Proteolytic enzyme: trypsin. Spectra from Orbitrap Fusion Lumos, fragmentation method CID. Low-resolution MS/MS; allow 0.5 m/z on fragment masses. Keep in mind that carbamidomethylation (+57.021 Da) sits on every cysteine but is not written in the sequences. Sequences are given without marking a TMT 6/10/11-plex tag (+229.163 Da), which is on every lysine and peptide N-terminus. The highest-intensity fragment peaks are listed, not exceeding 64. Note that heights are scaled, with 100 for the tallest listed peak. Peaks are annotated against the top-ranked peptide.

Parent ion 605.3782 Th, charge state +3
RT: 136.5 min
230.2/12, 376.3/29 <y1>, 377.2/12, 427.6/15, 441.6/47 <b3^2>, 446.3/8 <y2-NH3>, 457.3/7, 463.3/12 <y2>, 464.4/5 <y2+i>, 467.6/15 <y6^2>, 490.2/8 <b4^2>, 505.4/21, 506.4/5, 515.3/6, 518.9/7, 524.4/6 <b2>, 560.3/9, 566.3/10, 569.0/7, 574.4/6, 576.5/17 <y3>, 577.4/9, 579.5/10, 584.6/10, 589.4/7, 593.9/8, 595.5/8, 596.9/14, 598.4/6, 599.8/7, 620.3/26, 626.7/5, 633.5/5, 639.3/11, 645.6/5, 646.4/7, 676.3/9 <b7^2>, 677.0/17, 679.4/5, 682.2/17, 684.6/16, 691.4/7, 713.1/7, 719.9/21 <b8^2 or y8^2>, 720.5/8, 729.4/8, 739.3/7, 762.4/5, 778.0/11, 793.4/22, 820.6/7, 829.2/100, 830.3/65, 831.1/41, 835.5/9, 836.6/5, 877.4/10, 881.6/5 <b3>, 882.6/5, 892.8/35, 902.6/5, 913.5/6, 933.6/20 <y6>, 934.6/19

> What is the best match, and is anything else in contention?
  FFKPPYLSK	confident, 99%

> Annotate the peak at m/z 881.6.
m/z: 881.6 | Ion: b3 | Description: the first 3 residues (FFK), charge 1+